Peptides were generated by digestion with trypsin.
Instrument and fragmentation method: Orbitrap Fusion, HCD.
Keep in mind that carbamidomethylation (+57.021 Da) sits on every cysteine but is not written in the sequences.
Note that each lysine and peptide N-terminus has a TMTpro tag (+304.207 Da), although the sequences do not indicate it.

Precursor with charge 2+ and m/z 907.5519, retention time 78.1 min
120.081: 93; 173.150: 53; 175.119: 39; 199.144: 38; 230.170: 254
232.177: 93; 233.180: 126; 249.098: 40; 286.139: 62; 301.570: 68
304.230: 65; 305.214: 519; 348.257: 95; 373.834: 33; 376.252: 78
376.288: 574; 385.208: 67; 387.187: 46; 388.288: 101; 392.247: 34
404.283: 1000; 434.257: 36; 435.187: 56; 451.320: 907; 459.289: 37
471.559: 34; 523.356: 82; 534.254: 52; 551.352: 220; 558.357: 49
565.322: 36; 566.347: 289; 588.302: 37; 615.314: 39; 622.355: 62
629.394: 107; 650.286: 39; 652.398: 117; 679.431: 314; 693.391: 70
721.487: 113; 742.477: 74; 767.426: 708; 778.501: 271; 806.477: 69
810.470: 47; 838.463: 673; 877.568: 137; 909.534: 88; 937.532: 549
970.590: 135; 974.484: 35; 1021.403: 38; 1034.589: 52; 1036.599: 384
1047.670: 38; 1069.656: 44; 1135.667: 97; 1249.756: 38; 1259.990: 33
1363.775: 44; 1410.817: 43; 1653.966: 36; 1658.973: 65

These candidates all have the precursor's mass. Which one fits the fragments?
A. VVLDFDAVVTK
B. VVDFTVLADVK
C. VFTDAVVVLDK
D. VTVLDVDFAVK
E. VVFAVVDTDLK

Answer: C
Matching the b and y ions to the spectrum gives 4 for A, 4 for B, 16 for C, 4 for D and 6 for E.

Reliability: 99%
Explained peaks: Imm-F = 120.081, VV internal = 199.144, DAV internal = 286.139, whole tag = 305.214, a1 = 376.288, DAVV internal = 385.208, TDAV internal = 387.187, b1 = 404.283, FTDA internal = 435.187, y1 = 451.320, a2 = 523.356, b2 = 551.352, y2 = 566.347, b3 = 652.398, y3 = 679.431, b4 = 767.426, y4 = 778.501, a5 = 810.470, b5 = 838.463, y5 = 877.568, a6 = 909.534, b6 = 937.532, b7 = 1036.599, y7 = 1047.670, b8 = 1135.667, b10 = 1363.775, y10 = 1410.817